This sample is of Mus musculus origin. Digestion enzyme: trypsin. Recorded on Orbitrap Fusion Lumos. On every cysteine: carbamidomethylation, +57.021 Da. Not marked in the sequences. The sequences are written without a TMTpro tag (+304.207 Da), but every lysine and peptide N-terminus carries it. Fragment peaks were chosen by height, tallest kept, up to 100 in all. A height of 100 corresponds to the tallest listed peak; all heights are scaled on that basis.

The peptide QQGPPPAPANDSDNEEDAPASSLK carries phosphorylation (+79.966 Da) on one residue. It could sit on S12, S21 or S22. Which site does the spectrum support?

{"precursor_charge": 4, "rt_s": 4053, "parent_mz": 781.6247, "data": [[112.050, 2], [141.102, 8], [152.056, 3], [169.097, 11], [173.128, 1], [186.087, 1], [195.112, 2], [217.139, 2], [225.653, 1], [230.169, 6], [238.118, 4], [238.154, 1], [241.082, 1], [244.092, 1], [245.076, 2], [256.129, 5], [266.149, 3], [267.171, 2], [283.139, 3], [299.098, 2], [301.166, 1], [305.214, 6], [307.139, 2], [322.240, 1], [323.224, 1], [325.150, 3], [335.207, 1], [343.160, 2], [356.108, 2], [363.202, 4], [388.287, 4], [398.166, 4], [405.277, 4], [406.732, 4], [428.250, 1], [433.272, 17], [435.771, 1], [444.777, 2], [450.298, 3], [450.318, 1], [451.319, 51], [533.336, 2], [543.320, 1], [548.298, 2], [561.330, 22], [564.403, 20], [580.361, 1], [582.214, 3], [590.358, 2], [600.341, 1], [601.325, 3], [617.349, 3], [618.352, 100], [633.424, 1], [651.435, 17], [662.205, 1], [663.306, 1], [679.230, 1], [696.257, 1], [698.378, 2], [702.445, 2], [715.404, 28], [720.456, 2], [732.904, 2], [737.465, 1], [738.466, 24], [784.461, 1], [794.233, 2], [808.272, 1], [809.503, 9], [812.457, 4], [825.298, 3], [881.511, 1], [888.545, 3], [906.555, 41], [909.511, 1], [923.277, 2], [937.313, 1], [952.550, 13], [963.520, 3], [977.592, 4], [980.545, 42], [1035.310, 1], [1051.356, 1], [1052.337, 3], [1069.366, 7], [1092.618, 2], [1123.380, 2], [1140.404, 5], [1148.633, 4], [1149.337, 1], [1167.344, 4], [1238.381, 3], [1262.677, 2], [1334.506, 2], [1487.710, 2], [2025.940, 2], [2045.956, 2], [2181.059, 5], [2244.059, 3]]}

Ion evidence (y_4 at 738.466, y_5 at 809.503 and y_6 at 906.555) fits S12, not S21. Looking at y_3 at 651.435, y_4 at 738.466 and y_6 at 906.555, the match is with S12, not with S22. The peptide is QQGPPPAPANDS[Phospho]DNEEDAPASSLK; the site is S12.

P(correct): 99%
Peak assignments:
  451.319 y_1
  564.403 y_2
  651.435 y_3
  738.466 y_4
  809.503 y_5
  906.555 y_6
  977.592 y_7
  1092.618 y_8
  433.272 b_1
  561.330 b_2
  618.352 b_3
  715.404 b_4
  812.457 b_5
  909.511 b_6
  980.545 b_7
  1148.633 b_9
  1262.677 b_10
  633.424 y_3-H2O
  720.456 y_4-H2O
  888.545 y_6-H2O
  444.777 y_6-H2O²⁺
  2045.956 y_17-H3PO4
  543.320 b_2-H2O
  600.341 b_3-H2O
  601.325 b_3-NH3
  698.378 b_4-NH3
  963.520 b_7-NH3
  405.277 a_1
  533.336 a_2
  590.358 a_3
  784.461 a_5
  881.511 a_6
  952.550 a_7
  141.102 int(PA-CO)
  169.097 int(PA)
  186.087 int(QG)
  195.112 int(PP)
  238.118 int(PAS-H2O)
  244.092 int(NE)
  245.076 int(ED)
  256.129 int(PAS)
  266.149 int(PPA)
  283.139 int(QGP)
  343.160 int(PASS)
  363.202 int(PPPA)
  398.166 int(PAND)
  305.214 tag ion